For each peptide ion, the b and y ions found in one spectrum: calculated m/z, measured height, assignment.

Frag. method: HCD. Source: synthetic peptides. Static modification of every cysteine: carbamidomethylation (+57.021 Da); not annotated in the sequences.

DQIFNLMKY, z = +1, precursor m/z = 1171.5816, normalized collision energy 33
182.081/1 <y1>,
244.093/100 <b2>,
310.176/25 <y2>,
357.177/72 <b3>,
441.217/12 <y3>,
504.245/20 <b4>,
554.301/9 <y4>,
618.288/22 <b5>,
668.344/13 <y5>,
731.372/52 <b6>,
815.412/10 <y6>,
862.413/3 <b7>,
928.496/3 <y7>,
1056.555/2 <y8>

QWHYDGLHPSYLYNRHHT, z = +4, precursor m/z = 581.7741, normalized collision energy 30
120.066/10 <y1>,
257.124/30 <y2>,
429.879/19 <y10+++>,
470.741/5 <y7++>,
475.565/5 <y11+++>,
532.267/16 <y13+++>,
550.284/16 <y4>,
554.256/5 <b13+++>,
570.610/5 <y14+++>,
595.789/13 <y9++>,
624.964/12 <y15+++>,
644.304/100 <b15+++>,
644.315/100 <y10++>,
664.327/14 <y5>,
670.650/15 <y16+++>,
712.845/12 <y11++>,
827.391/15 <y6>,
900.400/9 <b7>,
936.942/8 <y15++>

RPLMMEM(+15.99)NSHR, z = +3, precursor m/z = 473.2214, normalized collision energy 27
175.119/57 <y1>,
312.178/25 <y2>,
330.648/40 <y5++>,
367.245/45 <b3>,
379.688/7 <b6++>,
399.210/43 <y3>,
453.206/10 <b7++>,
498.286/100 <b4>,
513.253/55 <y4>,
629.326/74 <b5>,
631.278/9 <y10++>,
660.288/44 <y5>,
758.369/67 <b6>,
789.331/21 <y6>,
920.371/10 <y7>

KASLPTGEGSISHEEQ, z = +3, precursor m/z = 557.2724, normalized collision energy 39
147.076/54 <y1>,
200.139/10 <b2>,
249.158/2 <b5++>,
287.171/7 <b3>,
299.682/3 <b6++>,
371.672/3 <y6++>,
400.255/100 <b4>,
405.162/4 <y3>,
421.224/3 <b9++>,
497.308/4 <b5>,
542.221/26 <y4>,
598.356/12 <b6>,
629.253/45 <y5>,
655.377/25 <b7>,
697.849/3 <b14++>,
742.337/14 <y6>,
784.420/8 <b8>,
829.369/7 <y7>,
841.441/7 <b9>,
886.390/18 <y8>,
928.473/7 <b10>,
1072.454/4 <y10>,
1128.589/5 <b12>

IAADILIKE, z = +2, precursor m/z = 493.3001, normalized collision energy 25
148.060/7 <y1>,
185.128/53 <b2>,
256.166/6 <b3>,
276.155/25 <y2>,
371.193/11 <b4>,
389.239/10 <y3>,
401.239/1 <y7++>,
419.773/1 <b8++>,
436.758/1 <y8++>,
484.277/12 <b5>,
502.324/12 <y4>,
597.361/19 <b6>,
615.408/10 <y5>,
710.445/6 <b7>,
730.435/17 <y6>,
801.472/100 <y7>,
838.540/1 <b8>,
872.509/66 <y8>

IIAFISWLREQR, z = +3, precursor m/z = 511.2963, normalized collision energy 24
227.175/11 <b2>,
298.213/2 <b3>,
303.178/2 <y2>,
444.246/1 <y6++>,
487.762/2 <y7++>,
544.304/4 <y8++>,
617.838/13 <y9++>,
653.357/100 <y10++>,
709.899/15 <y11++>

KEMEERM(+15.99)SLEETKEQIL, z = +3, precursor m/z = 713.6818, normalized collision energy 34
132.102/84 <y1>,
245.186/48 <y2>,
258.145/33 <b2>,
519.223/22 <b8++>,
575.765/23 <b9++>,
630.382/11 <y5>,
640.286/61 <b10++>,
704.808/83 <b11++>,
755.332/100 <b12++>,
819.379/54 <b13++>,
883.900/36 <b14++>,
941.450/11 <y15++>,
947.930/11 <b15++>,
1005.972/10 <y16++>,
1150.523/7 <b9>

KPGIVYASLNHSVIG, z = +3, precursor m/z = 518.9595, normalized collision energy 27
189.123/34 <y2>,
226.155/3 <b2>,
329.700/1 <b6++>,
365.218/3 <b7++>,
396.261/4 <b4>,
408.734/1 <b8++>,
495.329/10 <b5>,
512.283/1 <y5>,
590.827/19 <b11++>,
626.326/20 <y6>,
634.343/82 <b12++>,
658.392/10 <b6>,
683.878/100 <b13++>,
729.429/7 <b7>,
739.410/1 <y7>,
740.420/18 <b14++>,
816.461/3 <b8>,
826.442/4 <y8>,
897.479/2 <y9>,
929.545/1 <b9>,
1043.588/5 <b10>

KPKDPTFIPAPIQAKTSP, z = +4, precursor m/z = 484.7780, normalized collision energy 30
116.071/20 <y1>,
203.103/3 <y2>,
226.155/2 <b2>,
304.150/1 <y3>,
316.174/2 <y6++>,
334.192/1 <b6++>,
342.199/1 <b9+++>,
354.250/1 <b3>,
407.727/6 <b7++>,
421.243/13 <y8++>,
432.245/7 <y4>,
456.761/4 <y9++>,
464.269/31 <b8++>,
469.277/2 <b4>,
503.282/18 <y5>,
505.287/4 <y10++>,
512.795/22 <b9++>,
548.313/100 <b10++>,
596.840/8 <b11++>,
631.341/26 <y6>,
653.382/2 <b12++>,
667.377/1 <b6>,
744.425/4 <y7>,
814.446/10 <b7>,
841.478/2 <y8>,
912.515/2 <y9>,
927.530/13 <b8>,
1009.568/1 <y10>,
1024.583/1 <b9>,
1095.620/2 <b10>

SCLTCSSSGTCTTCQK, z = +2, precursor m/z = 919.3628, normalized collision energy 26
147.113/13 <y1>,
248.070/91 <b2>,
275.171/6 <y2>,
361.154/67 <b3>,
435.202/29 <y3>,
462.202/55 <b4>,
536.250/32 <y4>,
622.232/6 <b5>,
637.297/31 <y5>,
688.766/16 <y12++>,
709.264/14 <b6>,
739.289/23 <y13++>,
795.831/40 <y14++>,
797.328/37 <y6>,
875.847/5 <y15++>,
883.328/5 <b8>,
898.376/19 <y7>,
955.397/80 <y8>,
1042.429/85 <y9>,
1129.461/81 <y10>,
1216.493/100 <y11>,
1376.524/75 <y12>,
1477.572/48 <y13>